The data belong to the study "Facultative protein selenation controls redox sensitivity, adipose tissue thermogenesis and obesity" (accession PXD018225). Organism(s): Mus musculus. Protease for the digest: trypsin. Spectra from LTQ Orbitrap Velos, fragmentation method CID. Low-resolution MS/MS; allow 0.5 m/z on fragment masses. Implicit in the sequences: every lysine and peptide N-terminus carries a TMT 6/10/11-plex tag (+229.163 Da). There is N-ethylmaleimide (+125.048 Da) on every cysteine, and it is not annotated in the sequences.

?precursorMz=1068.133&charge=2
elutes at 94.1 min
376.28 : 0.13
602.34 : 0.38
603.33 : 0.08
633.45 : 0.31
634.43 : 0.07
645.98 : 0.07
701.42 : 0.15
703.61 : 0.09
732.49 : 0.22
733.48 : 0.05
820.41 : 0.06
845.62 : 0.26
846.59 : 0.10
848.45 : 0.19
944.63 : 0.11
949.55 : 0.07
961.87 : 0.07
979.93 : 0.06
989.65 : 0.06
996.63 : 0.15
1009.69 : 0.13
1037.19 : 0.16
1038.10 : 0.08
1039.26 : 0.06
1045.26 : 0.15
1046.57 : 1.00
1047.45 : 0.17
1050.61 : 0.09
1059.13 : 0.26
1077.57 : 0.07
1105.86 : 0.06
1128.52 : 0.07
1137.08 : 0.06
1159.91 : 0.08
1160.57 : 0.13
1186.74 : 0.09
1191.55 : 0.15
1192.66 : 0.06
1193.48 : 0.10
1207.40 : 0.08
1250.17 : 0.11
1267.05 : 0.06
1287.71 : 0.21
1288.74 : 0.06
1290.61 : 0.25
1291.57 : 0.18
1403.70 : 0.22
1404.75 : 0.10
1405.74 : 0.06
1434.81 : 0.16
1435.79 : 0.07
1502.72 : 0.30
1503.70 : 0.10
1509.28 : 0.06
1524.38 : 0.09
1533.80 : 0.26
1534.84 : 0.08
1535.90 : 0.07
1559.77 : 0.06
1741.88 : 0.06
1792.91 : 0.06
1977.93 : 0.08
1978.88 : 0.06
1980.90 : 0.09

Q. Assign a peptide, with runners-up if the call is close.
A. LGSDVFTQNVIVGTVK, high

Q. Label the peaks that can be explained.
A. 376.28 [y1], 602.34 [b4], 603.33 [b4 isotope], 633.45 [y4], 634.43 [y4 isotope], 701.42 [b5], 732.49 [y5], 733.48 [y5 isotope], 820.41 [a6], 845.62 [y6], 846.59 [y6 isotope], 848.45 [b6], 944.63 [y7], 949.55 [b7], 1059.13 [parent-H2O++], 1077.57 [b8], 1186.74 [y9], 1191.55 [b9], 1192.66 [b9 isotope], 1287.71 [y10], 1288.74 [y10 isotope], 1290.61 [b10], 1291.57 [b10 isotope], 1403.70 [b11], 1404.75 [b11 isotope], 1434.81 [y11], 1435.79 [y11 isotope], 1502.72 [b12], 1503.70 [b12 isotope], 1533.80 [y12], 1534.84 [y12 isotope], 1559.77 [b13], 1741.88 [b15-H2O], 1792.91 [y15]

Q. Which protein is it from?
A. Calcium-independent phospholipase A2-gamma (Pnpla8, Q8K1N1), residues 503 to 518.

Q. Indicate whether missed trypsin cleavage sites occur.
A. No missed cleavages.

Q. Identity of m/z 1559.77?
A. m/z 1559.77 is b13: the first 13 residues (LGSDVFTQNVIVG), charge 1+.

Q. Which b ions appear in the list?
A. b4, b5, b6, b7, b8, b9, b10, b11, b12 and b13.